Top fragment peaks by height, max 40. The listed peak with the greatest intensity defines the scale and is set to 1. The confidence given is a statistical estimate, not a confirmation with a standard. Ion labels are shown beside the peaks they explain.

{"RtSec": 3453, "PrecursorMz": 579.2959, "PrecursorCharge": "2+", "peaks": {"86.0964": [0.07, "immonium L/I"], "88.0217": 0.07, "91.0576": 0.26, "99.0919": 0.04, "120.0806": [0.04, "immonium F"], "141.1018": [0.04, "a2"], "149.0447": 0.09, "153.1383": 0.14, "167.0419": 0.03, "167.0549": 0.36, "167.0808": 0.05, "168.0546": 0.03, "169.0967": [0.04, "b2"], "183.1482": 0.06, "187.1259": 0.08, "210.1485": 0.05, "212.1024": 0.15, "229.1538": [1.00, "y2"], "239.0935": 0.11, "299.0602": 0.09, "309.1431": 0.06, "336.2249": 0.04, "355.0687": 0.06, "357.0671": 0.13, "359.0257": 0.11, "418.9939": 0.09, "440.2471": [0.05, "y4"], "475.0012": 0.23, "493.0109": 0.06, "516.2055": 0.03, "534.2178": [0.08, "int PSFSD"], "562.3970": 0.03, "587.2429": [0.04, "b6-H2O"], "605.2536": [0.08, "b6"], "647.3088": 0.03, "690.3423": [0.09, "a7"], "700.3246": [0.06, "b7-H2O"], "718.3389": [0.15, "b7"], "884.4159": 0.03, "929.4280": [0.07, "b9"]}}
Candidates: {"APSFSDIPNPI": "very likely, 90%"}
Modified residues: none | Molecular formula: C53H80N12O17 | Calculated mass: 1156.5764 Da | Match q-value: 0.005 | Measured neutral mass: 1156.577 Da

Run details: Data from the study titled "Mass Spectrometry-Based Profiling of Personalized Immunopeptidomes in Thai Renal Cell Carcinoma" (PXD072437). Sample organism: Homo sapiens. Recorded for this sample: material: kidney tumour tissue; clinical group: renal cell carcinoma; extract: HLA class I immunopeptides (W6/32 immunoprecipitation); fraction: 5. Prep note: protease digestion skipped. Mass spectrometer used: Q Exactive HF.